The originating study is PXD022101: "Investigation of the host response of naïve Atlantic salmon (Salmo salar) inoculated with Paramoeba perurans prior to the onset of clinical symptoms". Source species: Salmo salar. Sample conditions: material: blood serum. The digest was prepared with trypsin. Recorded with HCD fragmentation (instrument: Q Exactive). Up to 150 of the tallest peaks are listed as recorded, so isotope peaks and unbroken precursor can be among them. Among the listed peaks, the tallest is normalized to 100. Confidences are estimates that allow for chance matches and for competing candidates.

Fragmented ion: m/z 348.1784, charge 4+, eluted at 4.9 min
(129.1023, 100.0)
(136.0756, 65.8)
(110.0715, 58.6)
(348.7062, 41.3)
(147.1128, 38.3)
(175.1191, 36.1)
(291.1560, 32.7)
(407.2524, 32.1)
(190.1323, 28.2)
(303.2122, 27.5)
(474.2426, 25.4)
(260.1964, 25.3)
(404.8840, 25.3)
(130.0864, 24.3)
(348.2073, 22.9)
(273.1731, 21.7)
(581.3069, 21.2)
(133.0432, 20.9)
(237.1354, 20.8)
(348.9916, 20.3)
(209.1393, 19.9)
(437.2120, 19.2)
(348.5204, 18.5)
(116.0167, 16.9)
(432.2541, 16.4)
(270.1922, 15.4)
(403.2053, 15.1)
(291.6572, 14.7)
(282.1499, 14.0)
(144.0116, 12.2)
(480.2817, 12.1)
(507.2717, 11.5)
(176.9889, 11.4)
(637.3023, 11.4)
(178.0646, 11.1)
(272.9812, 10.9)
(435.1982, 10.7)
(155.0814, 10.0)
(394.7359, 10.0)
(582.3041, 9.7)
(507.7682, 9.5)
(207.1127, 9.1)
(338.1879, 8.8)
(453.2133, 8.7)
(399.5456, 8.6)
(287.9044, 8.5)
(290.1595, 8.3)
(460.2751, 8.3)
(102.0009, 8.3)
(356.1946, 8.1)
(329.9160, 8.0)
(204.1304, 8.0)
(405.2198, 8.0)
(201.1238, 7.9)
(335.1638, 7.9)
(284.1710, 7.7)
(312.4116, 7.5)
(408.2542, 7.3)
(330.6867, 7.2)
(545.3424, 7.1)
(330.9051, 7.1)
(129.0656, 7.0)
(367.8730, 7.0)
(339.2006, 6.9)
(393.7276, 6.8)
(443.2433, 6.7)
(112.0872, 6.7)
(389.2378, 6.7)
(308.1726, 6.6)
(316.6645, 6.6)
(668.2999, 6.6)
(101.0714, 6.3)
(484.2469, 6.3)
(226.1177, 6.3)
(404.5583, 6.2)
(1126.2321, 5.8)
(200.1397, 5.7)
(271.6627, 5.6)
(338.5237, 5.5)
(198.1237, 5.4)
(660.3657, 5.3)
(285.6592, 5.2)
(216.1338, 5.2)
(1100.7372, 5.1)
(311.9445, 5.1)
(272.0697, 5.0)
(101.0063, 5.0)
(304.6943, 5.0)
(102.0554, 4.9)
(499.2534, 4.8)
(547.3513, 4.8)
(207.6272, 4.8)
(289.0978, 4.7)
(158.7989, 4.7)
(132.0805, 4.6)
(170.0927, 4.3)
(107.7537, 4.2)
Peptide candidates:
1) C(cam)QAQNKDLEKR | high, 99%
Molecular formula: C55H96N20O20S; Precursor error: +1.0 ppm; Explained intensity: 16%; Bonds covered: 8 of 10; Protein match: Leucine-rich repeat-containing protein DDB_G0290503 isoform X1 (LOC106569441, A0ABM3CUI0); Protein's organism: Salmo salar; Residues whose order the peaks leave open: A3-N5
Fragment annotation: 101.0714 Imm-Q, 102.0554 Imm-E, 112.0872 Imm-R-NH3, 133.0432 a1, 175.1191 y1, 207.6272 y3-H2O^2, 272.0697 b2-NH3, 273.1731 y4^2, 289.0978 b2, 303.2122 y2, 308.1726 y10^4, 330.6867 y5^2, 367.8730 y9^3, 394.7359 y6^2, 432.2541 y3, 443.2433 y7-NH3^2, 507.2717 y8-NH3^2, 545.3424 y4, 660.3657 y5
Further peaks fit a co-eluting peptide: RLHYANNR, charge 3, m/z 348.52; its peaks: 270.1922 b2, 403.2053 y3, 407.2524 b3, 474.2426 y4, 637.3023 y5